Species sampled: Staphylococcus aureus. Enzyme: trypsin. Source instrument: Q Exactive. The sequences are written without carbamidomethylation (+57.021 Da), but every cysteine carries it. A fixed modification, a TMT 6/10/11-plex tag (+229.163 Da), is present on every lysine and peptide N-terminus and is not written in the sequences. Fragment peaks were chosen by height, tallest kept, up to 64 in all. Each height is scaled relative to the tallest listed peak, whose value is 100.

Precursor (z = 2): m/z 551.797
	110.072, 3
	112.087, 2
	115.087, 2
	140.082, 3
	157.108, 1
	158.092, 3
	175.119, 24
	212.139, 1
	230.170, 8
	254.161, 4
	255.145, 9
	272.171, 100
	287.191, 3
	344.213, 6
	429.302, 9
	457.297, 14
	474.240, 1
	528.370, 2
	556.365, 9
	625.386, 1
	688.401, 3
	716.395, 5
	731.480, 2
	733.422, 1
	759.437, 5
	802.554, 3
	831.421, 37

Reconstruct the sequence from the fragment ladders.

The neutral mass calculated from the precursor m/z 551.797 and charge 2+ is 1101.579 Da.

In the b series, reading runs from the N-terminus and begins at a proton (1.007):
b1 287.191: +286.184 = G with the terminal +229.16
b2 344.213: +57.022 = G
b3 457.297: +113.084 = L/I
b4 556.365: +99.068 = V
b5 716.395: +160.030 = C(+57.02)
b6 831.421: +115.026 = D
Last b ion to whole peptide (MH+, less water): 253.16 = a gap (could be P + R, in either order)

Reading, N- to C-terminus: GGLVCD[253.16] (unresolved stretches are given as masses). I and L are not distinguished.

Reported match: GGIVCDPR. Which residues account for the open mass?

The gap of 253.16 is PR, calculated 253.154.
Total: 1101.580 Da calculated, 1101.579 Da from the precursor.

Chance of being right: 99%
Marked peaks: 112.087 (Imm-R-NH3), 157.108 (y1-H2O), 158.092 (y1-NH3), 175.119 (y1), 230.170 (tag ion), 254.161 (y2-H2O), 255.145 (y2-NH3), 272.171 (y2), 287.191 (b1), 344.213 (b2), 429.302 (a3), 457.297 (b3), 528.370 (a4), 556.365 (b4), 688.401 (a5), 716.395 (b5), 831.421 (b6)